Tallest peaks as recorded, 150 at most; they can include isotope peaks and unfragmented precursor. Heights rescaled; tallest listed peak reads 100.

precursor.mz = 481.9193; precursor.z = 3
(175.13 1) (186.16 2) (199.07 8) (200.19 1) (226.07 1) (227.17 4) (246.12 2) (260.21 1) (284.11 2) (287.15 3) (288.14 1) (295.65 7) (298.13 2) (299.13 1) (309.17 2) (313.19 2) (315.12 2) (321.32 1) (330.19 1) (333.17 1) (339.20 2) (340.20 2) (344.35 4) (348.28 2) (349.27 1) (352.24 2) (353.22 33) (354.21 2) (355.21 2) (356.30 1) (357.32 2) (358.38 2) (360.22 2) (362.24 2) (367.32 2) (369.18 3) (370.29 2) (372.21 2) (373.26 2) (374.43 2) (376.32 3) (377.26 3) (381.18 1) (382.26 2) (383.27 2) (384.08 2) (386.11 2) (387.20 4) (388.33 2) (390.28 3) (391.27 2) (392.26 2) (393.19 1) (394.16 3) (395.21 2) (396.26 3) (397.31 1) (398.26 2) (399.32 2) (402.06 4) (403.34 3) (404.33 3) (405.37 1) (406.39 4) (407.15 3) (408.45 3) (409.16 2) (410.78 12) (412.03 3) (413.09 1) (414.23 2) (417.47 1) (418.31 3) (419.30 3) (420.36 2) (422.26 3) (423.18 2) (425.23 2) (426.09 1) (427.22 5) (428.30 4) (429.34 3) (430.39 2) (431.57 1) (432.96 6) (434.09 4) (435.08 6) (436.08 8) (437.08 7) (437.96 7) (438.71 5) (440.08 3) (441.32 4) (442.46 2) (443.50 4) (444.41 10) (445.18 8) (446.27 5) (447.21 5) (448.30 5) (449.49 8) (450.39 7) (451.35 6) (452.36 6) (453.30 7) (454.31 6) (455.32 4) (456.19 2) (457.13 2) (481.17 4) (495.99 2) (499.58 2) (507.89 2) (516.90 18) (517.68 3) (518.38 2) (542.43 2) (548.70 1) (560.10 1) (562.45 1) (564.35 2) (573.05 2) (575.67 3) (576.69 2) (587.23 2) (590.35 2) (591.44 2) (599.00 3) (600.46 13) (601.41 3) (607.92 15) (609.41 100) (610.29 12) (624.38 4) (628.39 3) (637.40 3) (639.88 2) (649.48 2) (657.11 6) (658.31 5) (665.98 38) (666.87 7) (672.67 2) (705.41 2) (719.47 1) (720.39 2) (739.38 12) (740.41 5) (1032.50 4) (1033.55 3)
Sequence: ILGKPDDDKNNSK
Reliability: high
Modified residues: none
Theoretical neutral mass: 1442.7365 Da
Precursor error: -0.3 ppm
Explained intensity: 38%
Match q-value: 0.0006
Order taken from the database: G3-K4, P5-D6, D8-K13
Ion assignments: 609.41 [y11(2+)], 665.98 [y12(2+)], 353.22 [y6(2+)], 516.90 [y9(2+)], 600.46 [y11-18(2+)], 739.38 [b7], 410.78 [y7(2+)], 444.41 [y12(3+) or y4-18], 740.41 [b7 isotope], 624.38 [b6], 1032.50 [y9], 227.17 [b2], 1033.55 [y9 isotope]

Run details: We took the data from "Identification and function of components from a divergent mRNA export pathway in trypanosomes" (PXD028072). The sample was taken from Trypanosoma cruzi Dm28c. The study looks for protein interactors of the mRNA export factors TcSub2 and TceIF4AIII in Trypanosoma cruzi, to find new parts of the trypanosome mRNA maturation and export machinery. Each bait purification is paired with a wild-type control purification. Experimental condition: strain: Dm28c; genotype: wild type. Protein digestion was performed with trypsin. Instrument of acquisition: LTQ Orbitrap XL ETD. The fragment scans are low resolution (about ±0.5 m/z).